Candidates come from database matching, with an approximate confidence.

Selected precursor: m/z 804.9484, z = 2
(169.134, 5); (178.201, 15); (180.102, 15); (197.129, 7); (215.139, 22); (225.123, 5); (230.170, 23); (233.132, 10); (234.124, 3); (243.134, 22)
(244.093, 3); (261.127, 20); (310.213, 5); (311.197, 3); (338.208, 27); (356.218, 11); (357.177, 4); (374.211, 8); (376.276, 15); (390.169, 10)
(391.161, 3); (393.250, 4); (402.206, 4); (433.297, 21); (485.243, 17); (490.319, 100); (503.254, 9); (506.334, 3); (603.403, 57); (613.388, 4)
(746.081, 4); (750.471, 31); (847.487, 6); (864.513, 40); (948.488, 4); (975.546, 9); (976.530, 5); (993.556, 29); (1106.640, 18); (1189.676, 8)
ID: ELLM[Oxidation]LENFIGGK[TMT6plex]
Conf.: 0.99
Close rivals: none found
Modified residues: oxidation on M4 and a TMT 6/10/11-plex tag on K12 | Elemental formula: C70[13C]4H122N15[15N]O21S | Calculated monoisotopic mass: 1607.8796 Da | Error: +1.7 ppm | Bonds covered: 10 of 11 | Organism: Mus musculus | Neutral mass: 1607.882 Da
Labelled peaks: a2 215.14 | b2-H2O 225.12 | tag ion 230.17 | LM[Oxidation]-CO internal 233.13 | b2 243.13 | EN internal 244.09 | LM[Oxidation] internal 261.13 | b3-H2O 338.21 | b3 356.22 | LEN internal 357.18 | LLM[Oxidation] internal 374.21 | y1 376.28 | M[Oxidation]LE internal 390.17 | ENF internal 391.16 | y2 433.30 | b4-H2O 485.24 | y3 490.32 | b4 503.25 | y4 603.40 | y5 750.47 | y6-NH3 847.49 | y6 864.51 | y7-H2O 975.55 | y7-NH3 976.53 | y7 993.56 | y8 1106.64 | y9-CH4SO 1189.68

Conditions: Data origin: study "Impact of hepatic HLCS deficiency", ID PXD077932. This one is from Mus musculus. The sample: run type: fraction series; material: liver; genotype: Hlcs floxed; time: 24 h fasted; tmt mix: eGFP-injected control and iCre-injected Hlcs liver knockout; fraction: 4. The proteins had been digested by trypsin. MS instrument: Orbitrap Fusion Lumos | fragmentation: HCD.